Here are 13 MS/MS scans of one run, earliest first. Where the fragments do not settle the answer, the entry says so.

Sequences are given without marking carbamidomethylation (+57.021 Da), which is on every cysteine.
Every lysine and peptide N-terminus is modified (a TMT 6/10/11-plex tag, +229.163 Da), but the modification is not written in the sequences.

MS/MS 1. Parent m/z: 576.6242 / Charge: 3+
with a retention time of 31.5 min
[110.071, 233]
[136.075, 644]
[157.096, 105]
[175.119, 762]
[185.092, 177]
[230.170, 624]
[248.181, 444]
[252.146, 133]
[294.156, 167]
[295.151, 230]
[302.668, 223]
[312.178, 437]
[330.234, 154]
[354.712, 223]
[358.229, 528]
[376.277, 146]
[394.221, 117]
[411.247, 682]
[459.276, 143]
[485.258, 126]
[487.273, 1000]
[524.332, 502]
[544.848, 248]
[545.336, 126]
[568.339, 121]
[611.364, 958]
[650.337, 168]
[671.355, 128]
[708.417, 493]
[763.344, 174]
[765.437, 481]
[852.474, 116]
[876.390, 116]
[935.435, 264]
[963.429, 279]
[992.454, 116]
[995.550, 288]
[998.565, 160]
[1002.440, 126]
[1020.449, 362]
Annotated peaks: 175.119 y1 | 312.178 y2 | 411.247 y3 | 524.332 y4 | 611.364 y5 | 708.417 y6 | 354.712 y6++ | 765.437 y7 | 852.474 y8 | 358.229 b1 | 487.273 b2 | 650.337 b3 | 876.390 b5 | 963.429 b6 | 1020.449 b7 | 295.151 y2-NH3 | 394.221 y3-NH3 | 1002.440 b7-H2O | 330.234 a1 | 459.276 a2 | 935.435 a6 | 992.454 a7 | 157.096 internal PS-CO | 185.092 internal PS | 110.071 imm. H | 136.075 imm. Y | 230.170 cleaved tag
Shortlist: {"QEYD(-18.01)ESGPSIVHR": "likely, 80%", "QEYDE(-18.01)SGPSIVHR": "unlikely, 5%", "other": "unlikely, 15%"}
The peaks do not settle the modification site.

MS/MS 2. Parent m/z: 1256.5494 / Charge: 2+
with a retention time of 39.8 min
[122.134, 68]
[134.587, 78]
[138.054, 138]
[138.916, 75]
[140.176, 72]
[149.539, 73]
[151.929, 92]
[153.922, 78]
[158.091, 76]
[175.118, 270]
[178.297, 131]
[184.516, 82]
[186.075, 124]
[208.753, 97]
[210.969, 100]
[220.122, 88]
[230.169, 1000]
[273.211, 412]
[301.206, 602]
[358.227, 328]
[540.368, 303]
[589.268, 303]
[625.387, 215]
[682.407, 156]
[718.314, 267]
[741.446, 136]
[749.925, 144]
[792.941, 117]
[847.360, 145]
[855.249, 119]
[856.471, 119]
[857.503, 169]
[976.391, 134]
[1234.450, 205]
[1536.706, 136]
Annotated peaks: 175.118 y1 | 589.268 y7 | 718.314 y8 | 847.360 y9 | 976.391 y10 | 301.206 b1 | 358.227 b2 | 625.387 b5 | 682.407 b6 | 856.471 b8 | 158.091 y1-NH3 | 273.211 a1 | 230.169 cleaved tag
Shortlist: {"AGPLGGSSYEEEEEEEGGGGGER at M+1": "probable, 90%"}

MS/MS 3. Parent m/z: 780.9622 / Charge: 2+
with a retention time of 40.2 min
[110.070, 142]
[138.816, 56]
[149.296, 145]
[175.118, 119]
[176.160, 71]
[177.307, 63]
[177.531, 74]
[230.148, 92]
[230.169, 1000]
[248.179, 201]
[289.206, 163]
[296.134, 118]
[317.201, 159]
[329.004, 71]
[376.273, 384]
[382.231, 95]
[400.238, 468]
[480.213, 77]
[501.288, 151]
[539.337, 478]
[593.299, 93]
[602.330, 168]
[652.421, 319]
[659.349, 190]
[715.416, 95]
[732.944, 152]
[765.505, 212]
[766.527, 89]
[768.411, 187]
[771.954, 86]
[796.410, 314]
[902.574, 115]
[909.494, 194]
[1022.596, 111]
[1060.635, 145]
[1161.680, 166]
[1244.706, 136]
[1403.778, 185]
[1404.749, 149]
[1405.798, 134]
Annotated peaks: 376.273 y1 | 539.337 y2 | 652.421 y3 | 765.505 y4 | 902.574 y5 | 1060.635 y7 | 1161.680 y8 | 1244.706 y9 | 317.201 b1 | 400.238 b2 | 501.288 b3 | 602.330 b4 | 659.349 b5 | 796.410 b6 | 909.494 b7 | 382.231 b2-H2O | 289.206 a1 | 771.954 precursor-H2O++ | 296.134 internal TGH | 110.070 imm. H | 230.169 cleaved tag
Shortlist: {"ST(-18.01)TTGHLIYK": "probable, 85%", "other": "unlikely, 15%"}

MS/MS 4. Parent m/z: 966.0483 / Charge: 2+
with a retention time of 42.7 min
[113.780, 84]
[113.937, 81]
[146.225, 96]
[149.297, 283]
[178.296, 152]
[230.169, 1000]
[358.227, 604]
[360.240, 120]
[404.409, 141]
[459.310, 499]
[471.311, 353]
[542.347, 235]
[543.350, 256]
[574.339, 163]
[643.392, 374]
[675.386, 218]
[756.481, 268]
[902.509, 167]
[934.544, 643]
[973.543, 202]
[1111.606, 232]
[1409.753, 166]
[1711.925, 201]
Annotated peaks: 358.227 b1 | 471.311 b2 | 542.347 b3 | 643.392 b4 | 756.481 b5 | 459.310 y2-CH4SO | 574.339 y3-CH4SO | 675.386 y4-CH4SO | 902.509 y6-CH4SO | 973.543 y7-CH4SO | 230.169 cleaved tag | 543.350 b3 13C
Shortlist: {"QIATLHAQVTDM(+15.99)K at M+1": "likely, 75%", "other": "unlikely, 25%"}

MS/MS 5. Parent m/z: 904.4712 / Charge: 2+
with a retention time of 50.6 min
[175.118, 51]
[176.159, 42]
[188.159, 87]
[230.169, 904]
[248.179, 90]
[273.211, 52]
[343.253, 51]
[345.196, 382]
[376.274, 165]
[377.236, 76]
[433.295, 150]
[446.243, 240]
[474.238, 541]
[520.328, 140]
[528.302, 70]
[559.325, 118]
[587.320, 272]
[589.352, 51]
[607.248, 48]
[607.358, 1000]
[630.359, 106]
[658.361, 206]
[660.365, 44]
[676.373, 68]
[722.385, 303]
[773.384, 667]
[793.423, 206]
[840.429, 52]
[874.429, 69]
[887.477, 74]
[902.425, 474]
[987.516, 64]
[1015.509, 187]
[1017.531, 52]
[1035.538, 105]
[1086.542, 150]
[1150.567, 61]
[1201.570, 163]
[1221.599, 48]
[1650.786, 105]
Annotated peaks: 376.274 y1 | 433.295 y2 | 520.328 y3 | 607.358 y4 | 722.385 y5 | 793.423 y6 | 1035.538 y8 | 1150.567 y9 | 1221.599 y10 | 345.196 b1 | 474.238 b2 | 587.320 b3 | 658.361 b4 | 773.384 b5 | 902.425 b6 | 1015.509 b7 | 1086.542 b8 | 1201.570 b9 | 589.352 y4-H2O | 1017.531 y8-H2O | 446.243 a2 | 559.325 a3 | 630.359 a4 | 874.429 a6 | 987.516 a7 | 230.169 cleaved tag
Shortlist: {"DELADEIAN(+0.98)SSGK": "confident, 99%"}

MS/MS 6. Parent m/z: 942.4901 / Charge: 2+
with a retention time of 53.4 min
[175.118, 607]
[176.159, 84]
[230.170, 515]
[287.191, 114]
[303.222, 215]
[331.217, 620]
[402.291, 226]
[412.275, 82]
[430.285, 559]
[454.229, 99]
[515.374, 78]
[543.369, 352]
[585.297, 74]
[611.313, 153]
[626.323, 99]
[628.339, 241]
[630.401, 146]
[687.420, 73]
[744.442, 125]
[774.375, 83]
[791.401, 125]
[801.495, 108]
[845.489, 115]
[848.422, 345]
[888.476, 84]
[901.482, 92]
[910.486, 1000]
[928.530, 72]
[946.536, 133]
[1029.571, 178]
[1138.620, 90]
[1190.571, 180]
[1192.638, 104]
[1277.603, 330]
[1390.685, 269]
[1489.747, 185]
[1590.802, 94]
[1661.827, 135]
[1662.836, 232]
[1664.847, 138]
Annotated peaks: 175.118 y1 | 628.339 y6 | 791.401 y7 | 331.217 b1 | 430.285 b2 | 543.369 b3 | 630.401 b4 | 687.420 b5 | 744.442 b6 | 845.489 b7 | 946.536 b8 | 611.313 y6-NH3 | 774.375 y7-NH3 | 1190.571 y12-CH4SO | 1277.603 y13-CH4SO | 1390.685 y14-CH4SO | 412.275 b2-H2O | 928.530 b8-H2O | 1029.571 b9-CH4SO | 1192.638 b10-CH4SO | 303.222 a1 | 402.291 a2 | 515.374 a3 | 910.486 precursor-CH4SO++ | 454.229 internal PGIAD | 230.170 cleaved tag
Shortlist: {"TVLSGGTTM(+15.99)YPGIADR": "possible, 50%", "TVLSGGTTM(+15.99)YPGLADR": "possible, 50%"}
The sequence fits with Ile and with Leu.

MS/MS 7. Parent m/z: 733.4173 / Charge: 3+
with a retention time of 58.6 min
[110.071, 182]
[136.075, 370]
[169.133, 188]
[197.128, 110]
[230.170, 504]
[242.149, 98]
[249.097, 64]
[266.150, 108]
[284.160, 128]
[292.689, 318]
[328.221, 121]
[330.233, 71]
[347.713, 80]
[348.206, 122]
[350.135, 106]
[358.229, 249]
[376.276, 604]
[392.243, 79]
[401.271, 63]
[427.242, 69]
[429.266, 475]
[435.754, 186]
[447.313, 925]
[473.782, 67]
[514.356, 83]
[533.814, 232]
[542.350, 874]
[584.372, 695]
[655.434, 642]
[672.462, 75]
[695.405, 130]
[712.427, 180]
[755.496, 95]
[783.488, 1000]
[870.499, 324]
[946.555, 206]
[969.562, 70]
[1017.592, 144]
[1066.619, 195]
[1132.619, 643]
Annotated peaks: 376.276 y1 | 447.313 y2 | 584.372 y3 | 292.689 y3++ | 712.427 y4 | 870.499 y6 | 435.754 y6++ | 969.562 y7 | 1066.619 y8 | 533.814 y8++ | 358.229 b1 | 429.266 b2 | 542.350 b3 | 655.434 b4 | 783.488 b5 | 946.555 b6 | 1017.592 b7 | 1132.619 b8 | 695.405 y4-NH3 | 348.206 y4-NH3++ | 427.242 y6-NH3++ | 330.233 a1 | 401.271 a2 | 514.356 a3 | 755.496 a5 | 169.133 internal PV-CO | 197.128 internal PV | 242.149 internal LQ | 266.150 internal PVS-H2O | 284.160 internal PVS | 350.135 internal YAD | 110.071 imm. H | 136.075 imm. Y | 230.170 cleaved tag
Shortlist: {"QALLQYADPVSAQHAK": "confident, 99%"}

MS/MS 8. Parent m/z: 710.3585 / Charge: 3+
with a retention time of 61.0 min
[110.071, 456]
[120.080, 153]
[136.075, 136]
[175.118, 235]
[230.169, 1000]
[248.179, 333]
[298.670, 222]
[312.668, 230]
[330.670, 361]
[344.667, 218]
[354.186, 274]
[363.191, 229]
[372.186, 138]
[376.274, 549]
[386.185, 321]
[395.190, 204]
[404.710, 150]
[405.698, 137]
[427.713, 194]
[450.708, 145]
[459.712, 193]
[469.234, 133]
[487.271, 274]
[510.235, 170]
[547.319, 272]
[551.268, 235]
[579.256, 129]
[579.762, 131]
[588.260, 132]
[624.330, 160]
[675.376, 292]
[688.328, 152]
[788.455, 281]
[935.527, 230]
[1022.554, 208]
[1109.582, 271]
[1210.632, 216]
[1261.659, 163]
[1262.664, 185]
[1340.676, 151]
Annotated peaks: 175.118 y1 | 547.319 y5 | 675.376 y6 | 788.455 y7 | 935.527 y8 | 1022.554 y9 | 1109.582 y10 | 1210.632 y11 | 551.268 b3 | 688.328 b4 | 344.667 b4++ | 395.190 b5++ | 459.712 b6++ | 510.235 b7++ | 487.271 b3-CH4SO | 624.330 b4-CH4SO | 386.185 b5-H2O++ | 450.708 b6-H2O++ | 588.260 b9-H2O++ | 110.071 imm. H | 120.080 imm. F | 230.169 cleaved tag
Shortlist: {"M(+15.99)SSHTETSSFLQTLTGR at M+1": "confident, 99%"}

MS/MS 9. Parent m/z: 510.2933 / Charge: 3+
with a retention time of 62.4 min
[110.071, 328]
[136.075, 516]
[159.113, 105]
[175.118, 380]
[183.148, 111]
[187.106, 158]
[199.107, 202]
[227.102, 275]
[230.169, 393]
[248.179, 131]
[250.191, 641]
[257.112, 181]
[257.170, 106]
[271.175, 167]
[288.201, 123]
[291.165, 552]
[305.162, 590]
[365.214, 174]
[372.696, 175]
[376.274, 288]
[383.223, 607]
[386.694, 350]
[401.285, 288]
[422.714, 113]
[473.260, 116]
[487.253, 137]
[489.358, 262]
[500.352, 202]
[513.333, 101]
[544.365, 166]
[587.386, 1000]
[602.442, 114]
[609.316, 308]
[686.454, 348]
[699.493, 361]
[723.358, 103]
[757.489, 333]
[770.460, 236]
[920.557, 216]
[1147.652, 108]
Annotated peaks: 175.118 y1 | 288.201 y2 | 401.285 y3 | 500.352 y4 | 587.386 y5 | 686.454 y6 | 757.489 y7 | 920.557 y8 | 383.223 b1 | 609.316 b3 | 305.162 b3++ | 386.694 b4++ | 271.175 y2-NH3 | 159.113 internal VS-CO | 187.106 internal VS | 199.107 internal PE-CO | 227.102 internal PE | 110.071 imm. H | 136.075 imm. Y | 230.169 cleaved tag
Shortlist: {"H(+15.99)PEYAVSVLLR": "likely, 75%", "other": "unlikely, 25%"}

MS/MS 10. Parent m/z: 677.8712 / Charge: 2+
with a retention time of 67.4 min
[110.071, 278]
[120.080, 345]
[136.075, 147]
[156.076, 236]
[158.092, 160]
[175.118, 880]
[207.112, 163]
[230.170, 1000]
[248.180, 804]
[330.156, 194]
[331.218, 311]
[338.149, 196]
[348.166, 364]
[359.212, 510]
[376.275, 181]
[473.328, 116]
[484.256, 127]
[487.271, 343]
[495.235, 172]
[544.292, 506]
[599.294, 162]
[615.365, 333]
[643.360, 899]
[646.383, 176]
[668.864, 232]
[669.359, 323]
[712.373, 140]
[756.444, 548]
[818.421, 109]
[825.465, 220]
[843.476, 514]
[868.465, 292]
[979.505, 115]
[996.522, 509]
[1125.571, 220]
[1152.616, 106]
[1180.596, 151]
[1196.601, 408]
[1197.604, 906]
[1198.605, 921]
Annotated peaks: 175.118 y1 | 599.294 y4 | 712.373 y5 | 868.465 y7 | 996.522 y8 | 359.212 b1 | 487.271 b2 | 544.292 b3 | 643.360 b4 | 756.444 b5 | 843.476 b6 | 158.092 y1-NH3 | 348.166 y2-NH3 | 495.235 y3-NH3 | 979.505 y8-NH3 | 825.465 b6-H2O | 331.218 a1 | 615.365 a4 | 668.864 precursor-H2O++ | 669.359 precursor-NH3++ | 338.149 internal FW(+3.99) | 120.080 imm. F | 230.170 cleaved tag
Shortlist: {"EQGVLSFW(+3.99)R": "probable, 90%"}

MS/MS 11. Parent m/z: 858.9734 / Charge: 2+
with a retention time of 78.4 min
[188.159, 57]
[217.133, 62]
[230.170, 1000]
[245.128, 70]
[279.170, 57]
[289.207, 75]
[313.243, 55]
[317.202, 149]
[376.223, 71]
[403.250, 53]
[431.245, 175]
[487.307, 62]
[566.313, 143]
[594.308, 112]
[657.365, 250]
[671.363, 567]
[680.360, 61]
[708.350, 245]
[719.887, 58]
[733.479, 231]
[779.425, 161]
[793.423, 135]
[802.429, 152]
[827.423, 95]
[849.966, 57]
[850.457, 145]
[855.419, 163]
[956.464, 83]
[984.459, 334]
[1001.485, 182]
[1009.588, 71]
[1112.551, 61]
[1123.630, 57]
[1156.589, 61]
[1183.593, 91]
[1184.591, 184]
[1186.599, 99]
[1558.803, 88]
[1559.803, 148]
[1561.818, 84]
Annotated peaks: 279.170 y2 | 376.223 y3 | 733.479 y4 | 1009.588 y6 | 1123.630 y7 | 317.202 b1 | 431.245 b2 | 594.308 b3 | 708.350 b4 | 855.419 b5 | 984.459 b6 | 671.363 b7++ | 719.887 b8++ | 793.423 b9++ | 289.207 a1 | 403.250 a2 | 566.313 a3 | 680.360 a4 | 827.423 a5 | 956.464 a6 | 849.966 precursor-H2O++ | 850.457 precursor-NH3++ | 217.133 internal PF-CO | 245.128 internal PF | 487.307 internal EK | 230.170 cleaved tag
Shortlist: {"SNYNFEKPFL": "confident, 99%"}

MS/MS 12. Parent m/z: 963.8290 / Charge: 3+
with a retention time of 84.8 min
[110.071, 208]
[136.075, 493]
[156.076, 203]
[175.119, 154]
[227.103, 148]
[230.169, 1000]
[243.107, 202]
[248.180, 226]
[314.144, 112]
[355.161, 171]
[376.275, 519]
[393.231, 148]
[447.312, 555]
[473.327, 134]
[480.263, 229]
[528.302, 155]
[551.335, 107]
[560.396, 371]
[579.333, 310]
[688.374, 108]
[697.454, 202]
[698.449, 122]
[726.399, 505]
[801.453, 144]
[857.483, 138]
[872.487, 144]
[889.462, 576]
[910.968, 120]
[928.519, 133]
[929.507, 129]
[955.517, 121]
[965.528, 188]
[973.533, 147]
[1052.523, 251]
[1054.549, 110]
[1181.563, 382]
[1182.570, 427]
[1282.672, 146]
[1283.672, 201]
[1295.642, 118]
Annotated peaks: 376.275 y1 | 447.312 y2 | 560.396 y3 | 697.454 y4 | 857.483 y5 | 928.519 y6 | 1282.672 y9 | 393.231 b1 | 480.263 b2 | 579.333 b3 | 726.399 b4 | 889.462 b5 | 1052.523 b6 | 1181.563 b7 | 551.335 a3 | 227.103 internal PE | 243.107 internal QN | 314.144 internal QNA | 355.161 internal PEQ | 110.071 imm. H | 136.075 imm. Y | 230.169 cleaved tag | 1182.570 b7 13C | 1283.672 y9 13C
Shortlist: {"YSVFYYEIQNAPEQACHLAK": "confident, 99%"}

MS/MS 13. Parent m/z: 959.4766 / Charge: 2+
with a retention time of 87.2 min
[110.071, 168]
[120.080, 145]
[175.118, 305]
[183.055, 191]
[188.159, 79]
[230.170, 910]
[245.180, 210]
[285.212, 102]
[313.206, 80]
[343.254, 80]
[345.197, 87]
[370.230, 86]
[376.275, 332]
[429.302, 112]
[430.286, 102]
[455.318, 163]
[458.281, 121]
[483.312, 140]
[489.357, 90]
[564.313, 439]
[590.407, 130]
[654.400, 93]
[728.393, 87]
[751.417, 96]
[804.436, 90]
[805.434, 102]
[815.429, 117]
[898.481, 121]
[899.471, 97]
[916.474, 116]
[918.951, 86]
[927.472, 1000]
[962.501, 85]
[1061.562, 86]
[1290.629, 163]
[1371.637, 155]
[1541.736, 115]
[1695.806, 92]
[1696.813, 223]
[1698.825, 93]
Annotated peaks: 175.118 y1 | 564.313 y4 | 1371.637 y11 | 1541.736 y13 | 370.230 b2-CH4SO | 483.312 b3-CH4SO | 728.393 b5-CH4SO | 815.429 b6-CH4SO | 962.501 b7-CH4SO | 1061.562 b8-CH4SO | 1290.629 b10-CH4SO | 927.472 precursor-CH4SO++ | 120.080 imm. F | 230.170 cleaved tag
Shortlist: {"M(+15.99)GIMNSFVNDIFER": "likely, 70%", "other": "unlikely, 30%"}

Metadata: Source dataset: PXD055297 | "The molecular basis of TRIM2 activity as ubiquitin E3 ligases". Species listed for the study: Homo sapiens and Mus musculus. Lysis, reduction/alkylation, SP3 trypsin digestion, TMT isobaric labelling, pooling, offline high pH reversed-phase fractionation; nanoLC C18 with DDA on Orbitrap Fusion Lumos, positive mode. Sample details: method: TMT isobaric labelling, high pH reversed-phase fractionation, nanoLC-MS/MS DDA; fraction: fraction 3. Protein cleavage by trypsin. The technique used to fragment the peptides was HCD.